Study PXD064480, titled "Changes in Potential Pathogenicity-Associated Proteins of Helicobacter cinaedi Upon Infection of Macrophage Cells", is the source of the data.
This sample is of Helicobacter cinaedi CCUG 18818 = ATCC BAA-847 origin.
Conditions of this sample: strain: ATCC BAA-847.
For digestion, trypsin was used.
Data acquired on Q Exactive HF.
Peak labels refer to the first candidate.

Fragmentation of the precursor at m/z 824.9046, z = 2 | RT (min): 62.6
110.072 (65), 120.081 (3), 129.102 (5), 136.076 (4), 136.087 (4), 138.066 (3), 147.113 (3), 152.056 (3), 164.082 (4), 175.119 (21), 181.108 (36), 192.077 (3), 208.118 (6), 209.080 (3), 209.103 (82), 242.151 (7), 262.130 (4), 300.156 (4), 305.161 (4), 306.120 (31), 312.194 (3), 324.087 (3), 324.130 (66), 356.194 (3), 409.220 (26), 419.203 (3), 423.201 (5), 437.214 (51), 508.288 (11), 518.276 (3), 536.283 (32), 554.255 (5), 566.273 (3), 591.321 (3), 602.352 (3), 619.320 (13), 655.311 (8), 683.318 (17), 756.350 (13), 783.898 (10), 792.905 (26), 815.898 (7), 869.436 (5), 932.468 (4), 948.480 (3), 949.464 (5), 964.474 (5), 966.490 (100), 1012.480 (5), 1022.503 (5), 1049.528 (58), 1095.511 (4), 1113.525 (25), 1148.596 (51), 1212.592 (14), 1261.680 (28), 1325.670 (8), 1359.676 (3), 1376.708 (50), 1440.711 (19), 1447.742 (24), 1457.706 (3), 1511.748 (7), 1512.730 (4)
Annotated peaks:
- 175.119: y1
- 554.255: y4
- 655.311: y5
- 756.350: y6
- 869.436: y7
- 966.490: y8
- 1113.525: y9
- 1212.592: y10
- 1325.670: y11
- 1440.711: y12
- 1511.748: y13
- 209.103: b2
- 324.130: b3
- 437.214: b4
- 536.283: b5
- 683.318: b6
- 948.480: y8-H2O
- 949.464: y8-NH3
- 1049.528: y9-CH4SO
- 1095.511: y9-H2O
- 1148.596: y10-CH4SO
- 1261.680: y11-CH4SO
- 1376.708: y12-CH4SO
- 1447.742: y13-CH4SO
- 306.120: b3-H2O
- 419.203: b4-H2O
- 518.276: b5-H2O
- 619.320: b6-CH4SO
- 181.108: a2
- 409.220: a4
- 508.288: a5
- 792.905: precursor-CH4SO^2+
- 815.898: precursor-H2O^2+
- 300.156: internal ADI
- 312.194: internal PIT
- 110.072: Imm-H
- 136.076: Imm-Y
Candidate peptides:
- HADIVM(+15.99)PITTSYER	high, 99%
Modified residues: oxidation on M6
Intensity explained: 90%
Backbone bonds with an ion: 11 of 13
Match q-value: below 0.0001
Source protein: Biotin sulfoxide reductase (bisC, A0AAI8MPH3)
Species: Helicobacter cinaedi
Precursor neutral mass: 1647.795 Da
Order not fixed by the main ion series: S11-E13